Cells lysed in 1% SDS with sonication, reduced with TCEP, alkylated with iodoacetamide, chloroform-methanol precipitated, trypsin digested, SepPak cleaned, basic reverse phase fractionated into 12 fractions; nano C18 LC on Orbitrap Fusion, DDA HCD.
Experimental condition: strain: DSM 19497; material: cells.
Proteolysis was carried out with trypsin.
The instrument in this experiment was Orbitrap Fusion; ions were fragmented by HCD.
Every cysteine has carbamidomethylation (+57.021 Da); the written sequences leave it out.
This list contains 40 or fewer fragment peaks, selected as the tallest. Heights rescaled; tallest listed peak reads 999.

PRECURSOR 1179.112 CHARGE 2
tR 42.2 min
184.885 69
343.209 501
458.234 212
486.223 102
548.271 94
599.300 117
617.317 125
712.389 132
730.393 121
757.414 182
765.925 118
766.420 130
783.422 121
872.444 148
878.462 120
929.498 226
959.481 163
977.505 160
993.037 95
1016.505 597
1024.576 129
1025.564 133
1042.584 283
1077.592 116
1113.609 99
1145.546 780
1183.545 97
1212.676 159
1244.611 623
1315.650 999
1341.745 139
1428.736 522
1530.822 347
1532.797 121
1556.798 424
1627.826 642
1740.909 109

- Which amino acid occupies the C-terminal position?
  Arginine, i.e. R.

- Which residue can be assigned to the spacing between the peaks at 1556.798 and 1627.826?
  The gap amounts to 71.028; the matching residue is alanine (A) at residue mass 71.037.

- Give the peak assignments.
  343.209 = y3 +PAR | 458.234 = y4 +D | 757.414 = y7 +SIV | 872.444 = y8 +D | 959.481 = y9 +S | 1016.505 = y10 +G | 1145.546 = y11 +E | 1244.611 = y12 +V | 1315.650 = y13 +A | 1428.736 = y14 +L | 1556.798 = y15 +Q | 1627.826 = y16 +A | 1740.909 = y17 +I | 617.317 = b6 | 730.393 = b7 +I | 929.498 = b9 +AQ | 1042.584 = b10 +L | 1113.609 = b11 +A | 1212.676 = b12 +V | 1341.745 = b13 +E | 599.300 = b6-H2O | 712.389 = b7-H2O | 783.422 = b8-H2O | 1024.576 = b10-H2O | 1025.564 = b10-NH3

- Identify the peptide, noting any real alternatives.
  1. LITSDSIAQLAVEGSDSIVDPAR, very strong

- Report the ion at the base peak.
  The ion at m/z 1315.650 is y13, corresponding to the last 13 residues (AVEGSDSIVDPAR), charge 1+.

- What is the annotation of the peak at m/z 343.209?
  Ion y3 is the peak at m/z 343.209: the last 3 residues (PAR), charge 1+.